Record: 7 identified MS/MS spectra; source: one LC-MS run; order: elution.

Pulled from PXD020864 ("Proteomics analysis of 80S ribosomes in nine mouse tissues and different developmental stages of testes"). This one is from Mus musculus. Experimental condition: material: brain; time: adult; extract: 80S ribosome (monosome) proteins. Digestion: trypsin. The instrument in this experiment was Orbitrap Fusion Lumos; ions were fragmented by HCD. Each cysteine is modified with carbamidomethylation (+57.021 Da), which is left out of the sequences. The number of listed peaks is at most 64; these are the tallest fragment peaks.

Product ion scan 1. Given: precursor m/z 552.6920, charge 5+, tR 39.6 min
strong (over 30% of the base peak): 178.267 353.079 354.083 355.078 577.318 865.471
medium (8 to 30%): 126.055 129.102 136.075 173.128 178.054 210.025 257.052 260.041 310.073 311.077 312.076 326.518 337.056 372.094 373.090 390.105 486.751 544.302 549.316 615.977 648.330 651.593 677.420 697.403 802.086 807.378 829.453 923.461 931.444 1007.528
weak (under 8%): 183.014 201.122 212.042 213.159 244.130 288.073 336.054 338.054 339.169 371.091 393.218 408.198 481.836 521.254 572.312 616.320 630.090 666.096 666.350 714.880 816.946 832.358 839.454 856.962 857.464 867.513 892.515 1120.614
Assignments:
  865.471 y16 2+
  577.318 y16 3+
  931.444 b9
  129.102 a2
  677.420 y5
  1007.528 y8
  549.316 y4
  816.946 y15 2+
  892.515 y7
  244.130 b3
  857.464 y16-NH3 2+ iso1
  839.454 y23 3+
  1120.614 y9
  856.962 y16-NH3 2+
Likeliest peptide: VGSLDNAHHVPGGGNVKIDSQKLNFR [strong]

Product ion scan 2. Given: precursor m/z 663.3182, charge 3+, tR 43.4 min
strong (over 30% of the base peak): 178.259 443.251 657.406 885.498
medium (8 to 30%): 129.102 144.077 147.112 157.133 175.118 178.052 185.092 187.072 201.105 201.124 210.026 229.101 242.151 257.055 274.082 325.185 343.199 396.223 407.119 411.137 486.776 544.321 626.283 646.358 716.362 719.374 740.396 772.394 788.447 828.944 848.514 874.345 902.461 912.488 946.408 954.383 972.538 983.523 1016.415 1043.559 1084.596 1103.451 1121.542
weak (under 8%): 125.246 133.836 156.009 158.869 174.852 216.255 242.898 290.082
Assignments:
  885.498 y7
  443.251 y7 2+
  657.406 y5
  544.321 y4
  788.447 y6
  874.345 b8
  972.538 y8
  1103.451 b11
  1016.415 b10
  1043.559 y9
  486.776 y8 2+
  175.118 y1
Likeliest peptide: GKEDEGEEAASPMLQIQR [strong]

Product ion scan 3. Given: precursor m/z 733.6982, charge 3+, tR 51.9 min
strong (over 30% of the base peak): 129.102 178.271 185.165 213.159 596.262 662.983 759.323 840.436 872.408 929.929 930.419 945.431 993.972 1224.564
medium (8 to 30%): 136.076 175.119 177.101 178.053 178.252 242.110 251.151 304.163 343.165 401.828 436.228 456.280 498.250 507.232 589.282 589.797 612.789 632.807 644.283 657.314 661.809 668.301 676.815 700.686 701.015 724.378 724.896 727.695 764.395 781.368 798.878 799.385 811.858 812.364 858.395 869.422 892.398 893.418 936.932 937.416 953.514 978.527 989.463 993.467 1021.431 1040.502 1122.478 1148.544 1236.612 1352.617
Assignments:
  662.983 y19 3+
  993.972 y19 2+
  185.165 a2
  929.929 y18 2+
  129.102 y1-H2O
  1224.564 y13
  872.408 y17 2+
  213.159 b2
  799.385 y16 2+ iso1
  676.815 y14 2+
  1352.617 y14
  798.878 y16 2+
  668.301 y14-NH3 2+
  612.789 y13 2+
  727.695 prec-H2O 3+
  989.463 b19-H2O 2+
  498.250 y10 2+
  456.280 b4
  507.232 internal-DFMI
Likeliest peptide: VIKDFMIQGGDFTRGDGTGGK [strong]

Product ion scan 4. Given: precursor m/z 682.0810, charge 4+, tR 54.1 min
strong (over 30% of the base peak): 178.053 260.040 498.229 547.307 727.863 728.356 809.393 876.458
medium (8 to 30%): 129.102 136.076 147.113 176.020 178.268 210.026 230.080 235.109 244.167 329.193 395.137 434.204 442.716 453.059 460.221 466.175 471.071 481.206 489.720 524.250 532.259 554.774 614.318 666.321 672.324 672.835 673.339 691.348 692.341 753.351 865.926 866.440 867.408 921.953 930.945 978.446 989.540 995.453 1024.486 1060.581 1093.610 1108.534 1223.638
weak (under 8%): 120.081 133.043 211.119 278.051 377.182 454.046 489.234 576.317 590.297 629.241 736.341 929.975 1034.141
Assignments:
  809.393 y14 2+
  498.229 b9 2+
  727.863 y13 2+
  876.458 y8
  867.408 b8
  865.926 y15 2+
  136.076 imm(Y)
  673.339 y6-H2O
  995.453 b9
  395.137 internal-YAC
  989.540 y9
  434.204 b8 2+
  1060.581 y10
  129.102 y1-H2O
  489.720 b9-NH3 2+
  692.341 y12 2+
  147.113 y1
  666.321 b6
  753.351 b7
  1223.638 y11
  691.348 y6
  460.221 y4-NH3
  466.175 internal-ACYA
  1108.534 b10
  554.774 b10 2+
  235.109 internal-YA
  489.234 b9-H2O 2+
  377.182 b7 2+
  576.317 y5
  133.043 imm(C(cam))
  929.975 y16 2+
Likeliest peptide: KDHADVSNQLYACYAIGKDVQAMK [very strong]

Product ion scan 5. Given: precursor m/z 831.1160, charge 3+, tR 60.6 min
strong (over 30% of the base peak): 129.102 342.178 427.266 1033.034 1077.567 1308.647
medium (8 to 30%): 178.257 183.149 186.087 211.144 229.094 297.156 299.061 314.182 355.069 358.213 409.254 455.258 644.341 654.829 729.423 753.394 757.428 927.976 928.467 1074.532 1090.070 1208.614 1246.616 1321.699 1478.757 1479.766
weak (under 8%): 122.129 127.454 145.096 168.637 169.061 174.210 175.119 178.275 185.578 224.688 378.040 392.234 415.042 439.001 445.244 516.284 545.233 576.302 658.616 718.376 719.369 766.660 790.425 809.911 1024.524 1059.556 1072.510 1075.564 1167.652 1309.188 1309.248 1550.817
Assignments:
  1308.647 y11
  1033.034 y19 2+
  427.266 b4
  314.182 b3
  409.254 b4-H2O
  186.087 b2
  654.829 y11 2+
  1074.532 y9
  757.428 b15-H2O 2+
  297.156 b3-NH3
  1479.766 y13 iso1
  1478.757 y13
  183.149 internal-IP-CO
  358.213 internal-PIF
  927.976 y17 2+
  211.144 internal-IP
  516.284 internal-PIFSA
  718.376 y6
  1024.524 y19-NH3 2+
  445.244 internal-PIFS
  175.119 y1
  169.061 b2-NH3
Likeliest peptide: GQKIPIFSAAGLPHNEIAAQICR [strong]

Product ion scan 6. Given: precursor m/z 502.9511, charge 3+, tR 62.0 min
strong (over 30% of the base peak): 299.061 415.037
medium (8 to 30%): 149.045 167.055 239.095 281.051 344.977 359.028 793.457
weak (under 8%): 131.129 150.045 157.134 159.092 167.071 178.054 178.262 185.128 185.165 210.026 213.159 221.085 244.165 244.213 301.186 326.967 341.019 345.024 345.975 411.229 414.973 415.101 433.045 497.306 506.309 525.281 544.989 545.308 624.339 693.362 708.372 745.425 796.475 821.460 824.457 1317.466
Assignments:
  301.186 y3
  824.457 b8
  159.092 imm(W)
  693.362 b7-H2O
  796.475 y7
  525.281 b5
  497.306 y5
  624.339 b6
Likeliest peptide: DRGPVVSLWPVPGK [strong]

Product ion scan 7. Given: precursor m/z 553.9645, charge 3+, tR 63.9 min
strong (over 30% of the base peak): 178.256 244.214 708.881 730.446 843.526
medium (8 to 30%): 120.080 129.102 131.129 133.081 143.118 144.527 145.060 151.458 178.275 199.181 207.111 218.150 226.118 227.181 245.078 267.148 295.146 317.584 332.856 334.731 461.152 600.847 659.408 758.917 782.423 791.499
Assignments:
  708.881 y13 2+
  730.446 y7
  843.526 y8
  226.118 b3-H2O
  600.847 y11 2+
  218.150 y2
  461.152 internal-SEDE
  129.102 y1-H2O
  659.408 y6
  245.078 internal-ED
  145.060 b2
Likeliest peptide: GSVSEDELIAAIKEAK [strong]